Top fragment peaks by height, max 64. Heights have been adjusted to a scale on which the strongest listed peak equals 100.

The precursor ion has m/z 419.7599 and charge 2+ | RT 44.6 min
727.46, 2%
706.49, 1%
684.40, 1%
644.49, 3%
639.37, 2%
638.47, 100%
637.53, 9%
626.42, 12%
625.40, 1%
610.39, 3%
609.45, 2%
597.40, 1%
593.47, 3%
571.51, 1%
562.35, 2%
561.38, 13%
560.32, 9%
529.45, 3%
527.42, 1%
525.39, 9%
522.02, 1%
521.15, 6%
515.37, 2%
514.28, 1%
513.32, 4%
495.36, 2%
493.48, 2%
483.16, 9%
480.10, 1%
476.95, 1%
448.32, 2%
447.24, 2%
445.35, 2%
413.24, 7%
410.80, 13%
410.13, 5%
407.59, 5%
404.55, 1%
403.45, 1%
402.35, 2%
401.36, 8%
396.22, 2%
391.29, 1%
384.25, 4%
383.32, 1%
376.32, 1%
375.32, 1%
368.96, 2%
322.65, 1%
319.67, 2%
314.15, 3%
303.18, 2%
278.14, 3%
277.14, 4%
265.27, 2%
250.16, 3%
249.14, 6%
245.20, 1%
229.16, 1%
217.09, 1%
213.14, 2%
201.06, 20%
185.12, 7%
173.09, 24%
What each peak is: 525.39 = y4 | 638.47 = y5 | 319.67 = y5(2+) | 201.06 = b2 | 314.15 = b3 | 173.09 = a2 | 410.80 = p-H2O(2+) | 639.37 = y5 M+1
Proposed peptide: TVIEQIK[+8.0142]
Posterior probability: 0.99
Formula: C31[13C]6H67N7[15N]2O12 | Mass error: +0.2 ppm | Matched intensity: 49% | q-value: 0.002 | From protein: Thymidylate synthase (thyA, A6QGX8) | Position in protein: 169-175

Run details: Material from Staphylococcus aureus subsp. aureus str. Newman was analysed. Peptides were generated by digestion with trypsin. Fragmented using CID. MS2 resolution: low (0.5 m/z tolerance).